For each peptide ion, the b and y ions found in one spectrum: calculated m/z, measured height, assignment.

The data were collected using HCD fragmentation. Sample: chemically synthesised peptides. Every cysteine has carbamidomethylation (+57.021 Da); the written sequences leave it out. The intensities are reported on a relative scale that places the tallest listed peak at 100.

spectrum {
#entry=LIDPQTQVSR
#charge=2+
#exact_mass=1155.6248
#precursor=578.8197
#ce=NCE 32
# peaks
	175.119; 4% [y1]
	227.175; 18% [b2]
	262.151; 6% [y2]
	342.202; 13% [b3]
	361.219; 6% [y3]
	408.222; 50% [y7²⁺]
	465.736; 8% [y8²⁺]
	489.278; 6% [y4]
	590.326; 23% [y5]
	718.384; 10% [y6]
	815.437; 100% [y7]
	930.464; 55% [y8]
	1043.548; 4% [y9]
}

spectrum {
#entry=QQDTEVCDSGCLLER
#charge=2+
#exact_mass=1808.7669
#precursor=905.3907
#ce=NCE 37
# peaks
	175.119; 40% [y1]
	257.124; 8% [b2]
	304.162; 15% [y2]
	372.151; 2% [b3]
	417.246; 13% [y3]
	530.330; 10% [y4]
	690.360; 6% [y5]
	747.382; 21% [y6]
	834.414; 99% [y7]
	949.441; 39% [y8]
	1109.471; 100% [y9]
	1208.540; 64% [y10]
	1337.582; 24% [y11]
	1438.630; 20% [y12]
	1553.657; 21% [y13]
}

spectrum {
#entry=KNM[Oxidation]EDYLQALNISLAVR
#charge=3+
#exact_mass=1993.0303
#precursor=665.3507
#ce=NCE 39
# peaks
	175.119; 50% [y1]
	243.145; 3% [b2]
	274.187; 8% [y2]
	317.629; 3% [b5²⁺]
	345.224; 16% [y3]
	390.181; 4% [b3]
	399.160; 4% [b6²⁺]
	455.702; 6% [b7²⁺]
	458.309; 25% [y4]
	519.223; 6% [b4]
	519.732; 4% [b8²⁺]
	545.341; 94% [y5]
	555.250; 6% [b9²⁺]
	634.250; 35% [b5]
	658.425; 43% [y6]
	738.414; 2% [y13²⁺]
	772.468; 100% [y7]
	797.313; 73% [b6]
	885.552; 33% [y8]
	910.398; 28% [b7]
	956.589; 30% [y9]
	1038.456; 7% [b8]
	1084.647; 9% [y10]
	1109.493; 8% [b9]
}

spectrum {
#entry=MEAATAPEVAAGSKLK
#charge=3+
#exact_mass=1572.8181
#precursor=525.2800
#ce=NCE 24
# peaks
	147.113; 4% [y1]
	261.090; 38% [b2]
	302.195; 1% [y6²⁺]
	332.127; 10% [b3]
	337.713; 2% [y7²⁺]
	387.248; 2% [y8²⁺]
	403.165; 3% [b4]
	500.295; 22% [y10²⁺]
	532.345; 8% [y5]
	535.814; 10% [y11²⁺]
	575.249; 5% [b6]
	586.338; 19% [y12²⁺]
	603.382; 9% [y6]
	621.856; 25% [y13²⁺]
	657.375; 100% [y14²⁺]
	674.420; 10% [y7]
	714.364; 1% [b15²⁺]
	721.896; 37% [y15²⁺]
	773.488; 3% [y8]
	801.345; 5% [b8]
	900.413; 1% [b9]
	999.583; 11% [y10]
}

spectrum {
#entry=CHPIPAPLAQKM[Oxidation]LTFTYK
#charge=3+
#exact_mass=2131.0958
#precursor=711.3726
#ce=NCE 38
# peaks
	147.113; 15% [y1]
	298.097; 100% [b2]
	303.147; 3% [b5²⁺]
	310.176; 17% [y2]
	387.192; 6% [b7²⁺]
	395.150; 10% [b3]
	411.224; 12% [y3]
	508.234; 19% [b4]
	558.292; 7% [y4]
	623.829; 2% [y10²⁺]
	659.340; 8% [y5]
	676.324; 33% [b6]
	728.897; 13% [y12²⁺]
	764.416; 3% [y13²⁺]
	772.424; 9% [y6]
	812.942; 6% [y14²⁺]
	886.460; 4% [b8]
	919.459; 6% [y7]
	957.497; 4% [b9]
	1047.554; 4% [y8]
	1085.556; 2% [b10]
	1175.613; 2% [y9]
	1246.650; 3% [y10]
	1456.787; 2% [y12]
}

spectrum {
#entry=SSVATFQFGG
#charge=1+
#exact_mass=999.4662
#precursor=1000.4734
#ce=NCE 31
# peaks
	133.061; 83% [y2]
	175.071; 17% [b2]
	274.140; 100% [b3]
	280.129; 62% [y3]
	345.177; 96% [b4]
	408.188; 77% [y4]
	446.225; 87% [b5]
	555.256; 23% [y5]
	593.293; 37% [b6]
	656.304; 12% [y6]
	721.352; 31% [b7]
	868.420; 23% [b8]
}

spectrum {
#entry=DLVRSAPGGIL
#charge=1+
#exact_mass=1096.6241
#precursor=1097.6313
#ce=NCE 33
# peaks
	229.118; 18% [b2]
	302.207; 2% [y3]
	328.187; 11% [b3]
	456.282; 94% [y5]
	484.288; 33% [b4]
	527.319; 14% [y6]
	571.320; 16% [b5]
	614.351; 18% [y7]
	642.357; 21% [b6]
	770.452; 6% [y8]
	796.431; 3% [b8]
	853.453; 6% [b9]
	869.520; 13% [y9]
	966.537; 12% [b10]
	982.604; 100% [y10]
}

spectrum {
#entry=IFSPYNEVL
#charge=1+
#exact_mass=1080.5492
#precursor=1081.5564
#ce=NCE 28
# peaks
	348.192; 10% [b3]
	722.351; 11% [b6]
	734.372; 100% [y6]
	821.404; 46% [y7]
	851.393; 57% [b7]
	950.462; 44% [b8]
}

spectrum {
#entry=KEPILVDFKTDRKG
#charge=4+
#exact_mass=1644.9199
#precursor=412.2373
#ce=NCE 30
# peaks
	180.621; 3% [y3²⁺]
	204.134; 3% [y2]
	258.145; 31% [b2]
	284.496; 4% [y7³⁺]
	288.659; 2% [y5²⁺]
	322.838; 1% [y8³⁺]
	352.706; 30% [y6²⁺]
	355.198; 22% [b3]
	355.861; 3% [y9³⁺]
	360.235; 19% [y3]
	426.240; 90% [y7²⁺]
	463.601; 2% [y12³⁺]
	468.282; 90% [b4]
	475.262; 22% [y4]
	483.754; 100% [y8²⁺]
	533.288; 96% [y9²⁺]
	576.310; 78% [y5]
	581.366; 30% [b5]
	589.830; 38% [y10²⁺]
	646.372; 2% [y11²⁺]
	704.405; 28% [y6]
	851.473; 13% [y7]
	966.500; 10% [y8]
}

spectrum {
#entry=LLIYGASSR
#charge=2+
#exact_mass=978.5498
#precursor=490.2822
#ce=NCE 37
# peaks
	175.119; 10% [y1]
	227.175; 58% [b2]
	262.151; 2% [y2]
	340.259; 2% [b3]
	349.183; 4% [y3]
	420.220; 6% [y4]
	477.242; 59% [y5]
	640.305; 100% [y6]
	753.389; 70% [y7]
	866.473; 9% [y8]
}

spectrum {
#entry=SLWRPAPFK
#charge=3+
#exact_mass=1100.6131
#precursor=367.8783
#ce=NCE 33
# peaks
	147.113; 100% [y1]
	201.123; 23% [b2]
	294.181; 40% [y2]
	358.216; 11% [y6²⁺]
	391.234; 71% [y3]
	451.256; 94% [y7²⁺]
	462.271; 14% [y4]
	507.798; 6% [y8²⁺]
	543.304; 3% [b4]
	559.324; 29% [y5]
	711.394; 9% [b6]
	715.425; 11% [y6]
	901.504; 6% [y7]
}

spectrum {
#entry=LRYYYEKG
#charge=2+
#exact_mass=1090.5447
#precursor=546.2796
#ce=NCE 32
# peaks
	204.134; 30% [y2]
	270.192; 7% [b2]
	333.177; 3% [y3]
	433.256; 4% [b3]
	496.240; 2% [y4]
	596.319; 27% [b4]
	759.382; 46% [b5]
	822.367; 3% [y6]
	888.425; 100% [b6]
}